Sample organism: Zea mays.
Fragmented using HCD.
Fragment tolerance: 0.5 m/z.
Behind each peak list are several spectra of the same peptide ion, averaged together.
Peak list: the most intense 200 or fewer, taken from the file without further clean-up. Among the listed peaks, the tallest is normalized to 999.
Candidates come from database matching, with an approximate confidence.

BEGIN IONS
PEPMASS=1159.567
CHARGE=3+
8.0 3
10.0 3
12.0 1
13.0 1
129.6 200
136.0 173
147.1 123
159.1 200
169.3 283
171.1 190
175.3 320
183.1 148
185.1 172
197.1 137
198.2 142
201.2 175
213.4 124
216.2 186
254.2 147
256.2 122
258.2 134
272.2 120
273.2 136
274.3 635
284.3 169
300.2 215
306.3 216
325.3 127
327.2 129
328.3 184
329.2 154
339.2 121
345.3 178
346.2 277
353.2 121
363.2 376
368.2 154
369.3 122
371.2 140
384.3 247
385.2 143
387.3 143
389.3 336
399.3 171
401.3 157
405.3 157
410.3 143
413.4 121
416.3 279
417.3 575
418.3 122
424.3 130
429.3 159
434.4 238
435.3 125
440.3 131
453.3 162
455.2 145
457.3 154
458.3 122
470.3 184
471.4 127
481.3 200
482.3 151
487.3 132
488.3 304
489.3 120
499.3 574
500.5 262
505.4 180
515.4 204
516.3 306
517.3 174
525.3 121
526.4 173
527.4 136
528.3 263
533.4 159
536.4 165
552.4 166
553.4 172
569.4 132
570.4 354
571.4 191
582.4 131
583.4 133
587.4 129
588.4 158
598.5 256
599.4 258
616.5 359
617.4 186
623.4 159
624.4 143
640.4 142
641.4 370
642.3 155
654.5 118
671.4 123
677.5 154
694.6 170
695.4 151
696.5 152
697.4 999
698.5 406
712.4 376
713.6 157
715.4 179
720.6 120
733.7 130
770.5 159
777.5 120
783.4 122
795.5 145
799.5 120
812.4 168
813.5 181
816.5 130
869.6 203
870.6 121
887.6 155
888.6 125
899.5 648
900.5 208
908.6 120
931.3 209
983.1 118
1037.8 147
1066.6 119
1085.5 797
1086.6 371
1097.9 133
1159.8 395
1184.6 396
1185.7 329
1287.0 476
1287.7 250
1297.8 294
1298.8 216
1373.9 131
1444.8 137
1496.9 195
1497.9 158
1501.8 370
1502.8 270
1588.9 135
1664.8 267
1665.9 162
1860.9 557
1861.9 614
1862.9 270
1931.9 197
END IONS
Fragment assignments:
  175.3 y1
  274.3 y2
  389.3 y3
  526.4 y4
  583.4 y5
  640.4 y6
  697.4 y7
  812.4 y8
  899.5 y9
  1085.5 y10
  1184.6 y11
  1297.8 y12
  1444.8 y13
  1501.8 y14
  1664.8 y15
  1860.9 y17
  931.3 y17²⁺
  1037.8 y20²⁺
  1287.0 y25²⁺
  216.2 b2
  363.2 b3
  434.4 b4
  533.4 b5
  623.4 y6-NH3
  198.2 b2-H2O
  345.3 b3-H2O
  346.2 b3-NH3
  416.3 b4-H2O
  417.3 b4-NH3
  515.4 b5-H2O
  516.3 b5-NH3
  616.5 b6-H2O
  715.4 b7-H2O
  816.5 b8-H2O
  505.4 a5
  136.0 imm Y
  159.1 imm W
  418.3 b4-NH3 iso1
  698.5 y7 iso1
  900.5 y9 iso1
  1086.6 y10 iso1
  1185.7 y11 iso1
  1298.8 y12 iso1
  1502.8 y14 iso1
  1665.9 y15 iso1
  1861.9 y17 iso1
Match: QSFAVTVTAPSAQDAAAPVYGFLVWSDGGGHDVR (very strong)
Chemical formula: C156H230N42O49
Calculated monoisotopic mass: 3475.6797 Da
Share of listed intensity explained: 45%
Residues whose order the peaks leave open: Q1-S2, T6-A9, P10-D14, P18-V19